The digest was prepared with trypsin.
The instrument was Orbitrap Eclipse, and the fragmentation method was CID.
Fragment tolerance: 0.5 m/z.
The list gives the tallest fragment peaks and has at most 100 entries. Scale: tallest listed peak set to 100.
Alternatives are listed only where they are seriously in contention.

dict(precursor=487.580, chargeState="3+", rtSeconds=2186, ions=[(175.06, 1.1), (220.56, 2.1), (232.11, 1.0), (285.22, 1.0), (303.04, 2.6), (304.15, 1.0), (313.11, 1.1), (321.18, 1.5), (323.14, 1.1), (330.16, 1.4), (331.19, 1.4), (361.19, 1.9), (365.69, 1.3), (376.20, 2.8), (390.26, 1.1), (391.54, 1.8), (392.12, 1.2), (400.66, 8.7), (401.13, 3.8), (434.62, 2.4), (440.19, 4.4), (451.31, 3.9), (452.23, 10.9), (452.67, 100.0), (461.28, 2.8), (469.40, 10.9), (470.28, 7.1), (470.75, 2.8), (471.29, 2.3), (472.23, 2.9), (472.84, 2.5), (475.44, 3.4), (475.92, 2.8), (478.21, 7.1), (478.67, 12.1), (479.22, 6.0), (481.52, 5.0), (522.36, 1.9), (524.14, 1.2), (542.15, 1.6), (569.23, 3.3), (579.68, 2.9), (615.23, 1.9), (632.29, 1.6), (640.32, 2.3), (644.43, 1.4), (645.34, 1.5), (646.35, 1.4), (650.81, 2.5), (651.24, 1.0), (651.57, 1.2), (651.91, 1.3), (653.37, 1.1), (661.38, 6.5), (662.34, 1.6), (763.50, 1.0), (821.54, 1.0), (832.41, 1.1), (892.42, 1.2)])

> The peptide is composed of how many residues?
A total of 11 residues.

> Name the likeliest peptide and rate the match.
{"[TMTpro]-AIGDC[Carbamidomethyl]AEHAGR": "confident, 99%"}

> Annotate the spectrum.
220.56 = y(4)²⁺; 303.04 = y(3); 376.20 = b(1); 400.66 = y(7)²⁺; 440.19 = y(4); 461.28 = a(2); 478.67 = y(9)-NH3²⁺; 569.23 = y(5); 579.68 = b(8)²⁺; 640.32 = y(6); 661.38 = b(4); 662.34 = b(4)+i

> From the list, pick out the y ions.
y3, y4, y5, y6 and y7.

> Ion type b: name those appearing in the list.
b1, b4 and b8.